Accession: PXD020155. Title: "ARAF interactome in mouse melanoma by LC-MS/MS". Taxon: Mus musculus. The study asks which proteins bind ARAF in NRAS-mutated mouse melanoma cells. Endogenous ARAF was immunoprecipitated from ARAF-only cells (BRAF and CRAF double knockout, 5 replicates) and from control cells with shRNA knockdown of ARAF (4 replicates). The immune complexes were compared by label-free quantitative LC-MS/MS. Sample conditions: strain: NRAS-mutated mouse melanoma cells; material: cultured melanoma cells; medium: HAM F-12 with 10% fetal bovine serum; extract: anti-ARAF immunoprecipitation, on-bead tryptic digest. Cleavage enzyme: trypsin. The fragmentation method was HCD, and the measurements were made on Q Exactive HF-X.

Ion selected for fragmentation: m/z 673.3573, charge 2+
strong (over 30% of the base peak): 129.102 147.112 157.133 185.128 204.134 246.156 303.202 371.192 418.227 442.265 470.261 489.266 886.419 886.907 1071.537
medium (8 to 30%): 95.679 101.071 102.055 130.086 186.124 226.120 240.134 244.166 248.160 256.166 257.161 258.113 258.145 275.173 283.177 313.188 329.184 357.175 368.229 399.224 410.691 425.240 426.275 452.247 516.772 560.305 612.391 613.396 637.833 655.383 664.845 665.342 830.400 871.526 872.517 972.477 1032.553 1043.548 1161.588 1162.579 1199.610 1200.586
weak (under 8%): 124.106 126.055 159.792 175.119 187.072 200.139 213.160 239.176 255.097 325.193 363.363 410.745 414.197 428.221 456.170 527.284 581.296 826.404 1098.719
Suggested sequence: AIESSARDAAVQK
Reliability: 0.99
Elemental formula: C55H96N18O21
Calculated mass: 1344.6997 Da
Precursor error: +0.2 ppm
Bond coverage: 7 of 12
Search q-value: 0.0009
Measured neutral mass: 1344.700 Da
Residues the ladder does not order: S4-D8
Peak annotations: 101.071 Q immonium, 102.055 E immonium, 129.102 y1-18, 130.086 y1-17, 147.112 y1, 157.133 a2, 185.128 b2, 257.161 y2-18, 258.145 y2-17, 275.173 y2, 357.175 internal DAAV, 516.772 y10^2+, 581.296 y11^2+, 637.833 y12^2+, 664.845 precursor-17^2+, 665.342 precursor-17^2+ M+1, 830.400 b8, 972.477 b10, 1032.553 y10, 1043.548 a11, 1071.537 b11, 1161.588 y11, 1199.610 b12